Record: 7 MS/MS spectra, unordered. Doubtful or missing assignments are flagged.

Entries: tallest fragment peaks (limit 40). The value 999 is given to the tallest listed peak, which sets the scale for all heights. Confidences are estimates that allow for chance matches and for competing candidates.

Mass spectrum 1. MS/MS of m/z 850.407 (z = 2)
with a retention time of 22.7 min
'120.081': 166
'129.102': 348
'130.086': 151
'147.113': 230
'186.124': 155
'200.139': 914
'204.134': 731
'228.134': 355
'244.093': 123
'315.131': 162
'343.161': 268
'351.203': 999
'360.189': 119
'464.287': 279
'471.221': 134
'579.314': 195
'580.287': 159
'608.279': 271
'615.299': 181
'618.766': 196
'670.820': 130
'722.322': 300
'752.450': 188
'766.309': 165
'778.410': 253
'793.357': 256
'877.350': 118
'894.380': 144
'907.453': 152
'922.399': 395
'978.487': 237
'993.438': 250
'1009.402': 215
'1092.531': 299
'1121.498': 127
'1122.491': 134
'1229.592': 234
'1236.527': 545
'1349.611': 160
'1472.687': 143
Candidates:
  (+57.02)-AVDQHNAEAQDIFGK, 0.65
  another sequence or form, 0.35
Peak assignments: y3+ (351.203) | a2+ (200.139) | y2+ (204.134) | b11+ (1236.527) | b8+ (922.399) | b2+ (228.134) | y1-H2O+ (129.102) | b6+ (722.322) | y10+ (1092.531) | y4+ (464.287) | b5+ (608.279) | b3+ (343.161) | b7+ (793.357) | y7+ (778.410) | b9+ (993.438) | y9+ (978.487) | y11+ (1229.592) | y1+ (147.113) | b11++ (618.766) | y5+ (579.314) | y11++ (615.299) | immonium F (120.081) | int NAE (315.131) | b12+ (1349.611) | a5+ (580.287) | y2-H2O+ (186.124) | y8+ (907.453) | y1-NH3+ (130.086) | y13+ (1472.687) | b4+ (471.221) | y12-NH3++ (670.820) | b10+ (1121.498) | int DQ (244.093)

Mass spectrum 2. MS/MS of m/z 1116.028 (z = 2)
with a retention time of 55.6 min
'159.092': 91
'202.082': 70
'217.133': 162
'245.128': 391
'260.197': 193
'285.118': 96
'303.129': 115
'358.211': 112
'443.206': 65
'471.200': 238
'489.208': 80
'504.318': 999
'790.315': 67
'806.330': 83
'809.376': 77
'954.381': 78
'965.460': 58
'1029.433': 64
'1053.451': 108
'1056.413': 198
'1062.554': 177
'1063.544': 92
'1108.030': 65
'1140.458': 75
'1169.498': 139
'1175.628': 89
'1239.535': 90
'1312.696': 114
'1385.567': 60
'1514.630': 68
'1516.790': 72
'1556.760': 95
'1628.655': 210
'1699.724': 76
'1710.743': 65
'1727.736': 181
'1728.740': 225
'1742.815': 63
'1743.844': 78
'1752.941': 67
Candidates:
  (+57.02)-SGTWWDEHLSEENVPFIK, 0.70
  another sequence or form, 0.30
Peak assignments: y4+ (504.318) | int PF (245.128) | b4-H2O+ (471.200) | b14+ M+1 (1728.740) | b13+ (1628.655) | b8+ (1056.413) | y2+ (260.197) | b14+ (1727.736) | y9+ (1062.554) | int PF-CO (217.133) | b9+ (1169.498) | b3+ (303.129) | y11+ (1312.696) | int PFI (358.211) | b3-H2O+ (285.118) | y13+ (1556.760) | immonium W (159.092) | y10+ (1175.628) | b13-NH3++ (806.330) | b4+ (489.208) | a14+ (1699.724) | b2+ (202.082) | b12+ (1514.630) | b6+ (790.315) | y14+ (1742.815) | b11+ (1385.567)

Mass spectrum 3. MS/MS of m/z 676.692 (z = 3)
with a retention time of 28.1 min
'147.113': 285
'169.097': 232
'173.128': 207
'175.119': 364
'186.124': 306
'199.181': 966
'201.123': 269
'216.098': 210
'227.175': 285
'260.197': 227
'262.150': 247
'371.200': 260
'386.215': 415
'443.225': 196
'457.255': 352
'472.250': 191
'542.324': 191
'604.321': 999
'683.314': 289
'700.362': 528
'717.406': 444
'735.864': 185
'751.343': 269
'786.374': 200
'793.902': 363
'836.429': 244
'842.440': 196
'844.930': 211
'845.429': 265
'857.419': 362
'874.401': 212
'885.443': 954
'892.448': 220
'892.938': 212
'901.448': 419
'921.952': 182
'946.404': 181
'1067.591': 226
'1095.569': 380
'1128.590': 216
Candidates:
  LLNTVEETTK(+57.02)DVSGLHSK, 0.35
  another sequence or form, 0.65
Peak assignments: a2+ (199.181) | y16++ (901.448) | y14++ (793.902) | b2+ (227.175) | y1+ (147.113) | y3+ (371.200) | y5-H2O++ (262.150) | y16-H2O++ (892.448) | y10+ (1128.590) | y16-NH3++ (892.938) | y8+ (842.440) | b13-NH3++ (735.864)

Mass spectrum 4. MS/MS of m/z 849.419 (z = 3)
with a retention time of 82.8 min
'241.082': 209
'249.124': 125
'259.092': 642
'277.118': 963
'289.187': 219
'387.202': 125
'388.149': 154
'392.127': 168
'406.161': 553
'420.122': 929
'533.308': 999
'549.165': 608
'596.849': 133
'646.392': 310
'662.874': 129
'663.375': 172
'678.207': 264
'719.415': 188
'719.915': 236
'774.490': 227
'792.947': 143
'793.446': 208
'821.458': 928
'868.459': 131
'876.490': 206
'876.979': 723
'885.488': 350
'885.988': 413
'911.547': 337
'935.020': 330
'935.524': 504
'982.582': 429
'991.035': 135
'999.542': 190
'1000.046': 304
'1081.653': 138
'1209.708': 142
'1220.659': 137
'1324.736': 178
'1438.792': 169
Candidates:
  C(+39.99)EFEEVQGFLDQVAHKLPFAAK, 0.70
  another sequence or form, 0.30
Peak assignments: y5+ (533.308) | int EF (277.118) | b3+ (420.122) | y15++ (821.458) | y16-NH3++ (876.979) | int EE (259.092) | b4+ (549.165) | int EFE (406.161) | y17++ M+1 (935.524) | y9+ (982.582) | y16++ M+1 (885.988) | y16++ (885.488) | y8+ (911.547) | y17++ (935.020) | y6+ (646.392) | y18++ M+1 (1000.046) | b5+ (678.207) | y13++ M+1 (719.915) | y7+ (774.490) | y3+ (289.187) | int EE-H2O (241.082) | y14++ M+1 (793.446) | y16-H2O++ (876.490) | y18++ (999.542) | y13++ (719.415) | y12+ (1324.736) | y12++ M+1 (663.375) | a3+ (392.127) | int EFE-H2O (388.149) | y14++ (792.947) | y11+ (1209.708) | y10+ (1081.653) | y18-NH3++ (991.035) | y11-NH3++ (596.849) | y12++ (662.874) | int EF-CO (249.124) | int PFAA (387.202)

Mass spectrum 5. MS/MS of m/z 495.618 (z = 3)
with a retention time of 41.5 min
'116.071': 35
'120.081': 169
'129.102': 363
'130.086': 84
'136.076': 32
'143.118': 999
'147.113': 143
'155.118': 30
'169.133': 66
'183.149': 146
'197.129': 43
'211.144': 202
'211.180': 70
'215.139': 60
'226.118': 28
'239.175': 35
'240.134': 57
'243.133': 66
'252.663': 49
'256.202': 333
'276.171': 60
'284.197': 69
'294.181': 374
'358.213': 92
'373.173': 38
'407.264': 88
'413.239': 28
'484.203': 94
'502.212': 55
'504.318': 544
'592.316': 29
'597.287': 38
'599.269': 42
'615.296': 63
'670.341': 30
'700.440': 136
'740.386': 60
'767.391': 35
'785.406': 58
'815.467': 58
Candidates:
  (+57.02)-LLEEKDPVPLFK, 0.70
  another sequence or form, 0.30
Peak assignments: a1+ (143.118) | y4+ (504.318) | y2+ (294.181) | y1-H2O+ (129.102) | a2+ (256.202) | int PL (211.144) | immonium F (120.081) | int PL-CO (183.149) | y1+ (147.113) | y6+ (700.440) | int PLF (358.213) | y3+ (407.264) | y1-NH3+ (130.086) | b2+ (284.197) | int LE (243.133) | int PV-CO (169.133) | y2-H2O+ (276.171) | int LE-CO (215.139) | b6+ (785.406) | y7+ (815.467) | int EEKD (502.212) | y4++ (252.663) | int PV (197.129) | int EKD (373.173) | b6-H2O+ (767.391) | y10-H2O++ (592.316) | b3+ (413.239)

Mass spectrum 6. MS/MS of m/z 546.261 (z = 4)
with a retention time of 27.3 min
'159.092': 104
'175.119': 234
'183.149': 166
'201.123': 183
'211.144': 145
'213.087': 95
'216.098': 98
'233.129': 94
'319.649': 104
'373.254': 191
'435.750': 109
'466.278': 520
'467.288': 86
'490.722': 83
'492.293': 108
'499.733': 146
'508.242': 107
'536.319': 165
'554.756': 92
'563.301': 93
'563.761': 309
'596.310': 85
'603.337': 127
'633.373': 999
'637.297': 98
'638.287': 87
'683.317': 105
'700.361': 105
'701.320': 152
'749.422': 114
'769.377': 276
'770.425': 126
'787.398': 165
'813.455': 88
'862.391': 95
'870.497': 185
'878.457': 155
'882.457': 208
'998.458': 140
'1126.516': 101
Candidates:
  (+57.02)-EKDRDPEAQFEM(+15.99)PYVVR, 0.45
  EK(+57.02)DRDPEAQFEM(+15.99)PYVVR, 0.10
  E(+57.02)KDRDPEAQFEM(+15.99)PYVVR, 0.05
  EKD(+57.02)RDPEAQFEM(+15.99)PYVVR, 0.05
  another sequence or form, 0.35
Localization is not certain.
Peak assignments for the leading candidate: y5+ (633.373) | b9++ (563.761) | y1+ (175.119) | y3+ (373.254) | y4+ (536.319) | b5+ (701.320) | b8++ (499.733) | b8+ (998.458) | b5-H2O+ (683.317) | b9+ (1126.516) | b10++ (637.297) | int DP (213.087) | b9-H2O++ (554.756) | b8-H2O++ (490.722)

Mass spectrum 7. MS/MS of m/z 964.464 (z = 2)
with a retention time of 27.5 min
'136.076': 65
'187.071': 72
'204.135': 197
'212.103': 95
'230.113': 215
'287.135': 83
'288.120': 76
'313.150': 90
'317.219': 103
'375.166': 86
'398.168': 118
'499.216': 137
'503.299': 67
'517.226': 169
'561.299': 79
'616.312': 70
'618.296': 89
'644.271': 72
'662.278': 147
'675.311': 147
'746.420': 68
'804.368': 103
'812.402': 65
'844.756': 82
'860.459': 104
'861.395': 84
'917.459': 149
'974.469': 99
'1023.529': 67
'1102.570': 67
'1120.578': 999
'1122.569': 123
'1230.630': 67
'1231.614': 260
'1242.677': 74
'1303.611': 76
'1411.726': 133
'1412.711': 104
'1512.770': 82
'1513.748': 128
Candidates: no peptide assigned

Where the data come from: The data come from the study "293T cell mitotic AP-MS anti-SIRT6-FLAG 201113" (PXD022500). The sample material stems from Homo sapiens. The proteins were cleaved with trypsin. The spectra come from Q Exactive HF, and fragmentation was by HCD.